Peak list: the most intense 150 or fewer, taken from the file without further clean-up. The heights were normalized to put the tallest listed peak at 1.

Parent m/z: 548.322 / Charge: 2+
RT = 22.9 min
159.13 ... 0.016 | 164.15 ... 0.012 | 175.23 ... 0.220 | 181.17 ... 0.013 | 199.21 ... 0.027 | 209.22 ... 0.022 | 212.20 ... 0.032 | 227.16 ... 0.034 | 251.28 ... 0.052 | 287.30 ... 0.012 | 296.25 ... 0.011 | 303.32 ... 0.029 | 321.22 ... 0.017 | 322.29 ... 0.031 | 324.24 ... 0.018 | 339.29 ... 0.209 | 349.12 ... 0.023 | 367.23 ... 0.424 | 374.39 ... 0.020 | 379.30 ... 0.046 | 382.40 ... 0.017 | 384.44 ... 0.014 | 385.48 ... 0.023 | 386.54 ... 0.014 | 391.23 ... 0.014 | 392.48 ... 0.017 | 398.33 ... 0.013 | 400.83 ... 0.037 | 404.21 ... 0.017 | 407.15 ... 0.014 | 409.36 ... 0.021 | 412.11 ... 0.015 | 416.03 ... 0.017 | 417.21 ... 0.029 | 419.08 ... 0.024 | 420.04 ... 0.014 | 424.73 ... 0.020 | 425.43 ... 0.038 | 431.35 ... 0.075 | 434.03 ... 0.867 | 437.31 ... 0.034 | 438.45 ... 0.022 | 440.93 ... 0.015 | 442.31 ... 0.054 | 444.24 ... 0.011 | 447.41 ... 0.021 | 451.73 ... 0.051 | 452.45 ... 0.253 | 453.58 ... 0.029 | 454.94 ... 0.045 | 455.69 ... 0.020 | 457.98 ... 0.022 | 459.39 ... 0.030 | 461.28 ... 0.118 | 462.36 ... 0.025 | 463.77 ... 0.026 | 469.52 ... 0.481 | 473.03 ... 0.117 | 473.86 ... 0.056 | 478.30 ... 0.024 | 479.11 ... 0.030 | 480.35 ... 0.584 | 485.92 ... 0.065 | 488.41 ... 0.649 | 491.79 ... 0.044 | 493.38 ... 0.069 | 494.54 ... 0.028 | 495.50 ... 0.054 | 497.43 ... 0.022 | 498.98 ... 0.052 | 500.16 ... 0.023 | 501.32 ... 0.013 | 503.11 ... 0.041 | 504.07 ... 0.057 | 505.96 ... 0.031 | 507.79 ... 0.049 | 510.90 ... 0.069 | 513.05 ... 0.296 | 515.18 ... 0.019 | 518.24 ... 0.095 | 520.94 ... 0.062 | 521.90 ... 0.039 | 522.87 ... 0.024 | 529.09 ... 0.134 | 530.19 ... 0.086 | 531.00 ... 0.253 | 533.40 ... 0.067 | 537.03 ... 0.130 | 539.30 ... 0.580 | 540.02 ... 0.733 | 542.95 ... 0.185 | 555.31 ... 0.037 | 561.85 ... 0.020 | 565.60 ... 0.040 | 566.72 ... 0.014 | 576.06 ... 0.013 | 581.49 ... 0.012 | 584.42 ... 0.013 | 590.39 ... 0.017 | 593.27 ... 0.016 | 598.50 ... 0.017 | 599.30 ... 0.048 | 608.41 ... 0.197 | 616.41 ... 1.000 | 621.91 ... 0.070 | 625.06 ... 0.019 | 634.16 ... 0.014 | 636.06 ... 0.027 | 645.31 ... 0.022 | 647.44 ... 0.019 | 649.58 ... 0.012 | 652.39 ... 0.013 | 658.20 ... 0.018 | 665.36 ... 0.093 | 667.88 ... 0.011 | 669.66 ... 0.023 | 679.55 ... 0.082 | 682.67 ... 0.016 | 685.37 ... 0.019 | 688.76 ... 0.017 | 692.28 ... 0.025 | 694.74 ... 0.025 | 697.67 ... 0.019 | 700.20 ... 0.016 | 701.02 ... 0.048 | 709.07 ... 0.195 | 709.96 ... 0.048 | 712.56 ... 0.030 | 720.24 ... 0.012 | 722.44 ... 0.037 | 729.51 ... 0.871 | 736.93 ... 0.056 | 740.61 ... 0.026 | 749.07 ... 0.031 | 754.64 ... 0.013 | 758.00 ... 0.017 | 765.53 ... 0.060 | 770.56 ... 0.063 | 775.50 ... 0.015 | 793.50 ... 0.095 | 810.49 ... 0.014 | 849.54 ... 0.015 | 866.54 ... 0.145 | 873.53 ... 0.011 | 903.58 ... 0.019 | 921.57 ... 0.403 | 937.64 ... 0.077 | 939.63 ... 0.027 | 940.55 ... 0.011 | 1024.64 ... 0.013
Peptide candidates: {"ASAHLKGGAKR": "99%"}
Mods: none
Chemical formula: C46H82N18O13
Calculated mass: 1094.6309 Da
Intensity explained: 59%
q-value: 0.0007
Protein: Glyceraldehyde-3-phosphate dehydrogenase (GAPDH, A0A6J0UNX2)
Position in protein: 106-116
Taxon: Pogona vitticeps
Measured neutral mass: 1094.629 Da
Matched peaks: 175.23: y1; 212.20: b3-H2O; 303.32: y2; 339.29: a4; 349.12: b4-H2O; 367.23: b4; 374.39: y3; 431.35: y4; 434.03: y8++; 461.28: b10++; 469.52: y9++; 480.35: b5; 488.41: y5; 513.05: y10++; 539.30: precursor-H2O++; 608.41: b6; 616.41: y6; 665.36: b7; 722.44: b8; 729.51: y7; 765.53: a9; 793.50: b9; 866.54: y8; 921.57: b10; 937.64: y9

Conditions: organism=Pogona vitticeps. The study profiles transcriptome and proteome changes across the hibernation season in a reptile, the central bearded dragon. Brain, heart and skeletal muscle were taken from three male animals per time point; proteomics compared late hibernation with 2 months post-arousal using label-free quantification. For digestion, trypsin was used. Instrument of acquisition: Orbitrap Fusion Lumos. Low-resolution MS/MS; allow 0.5 m/z on fragment masses.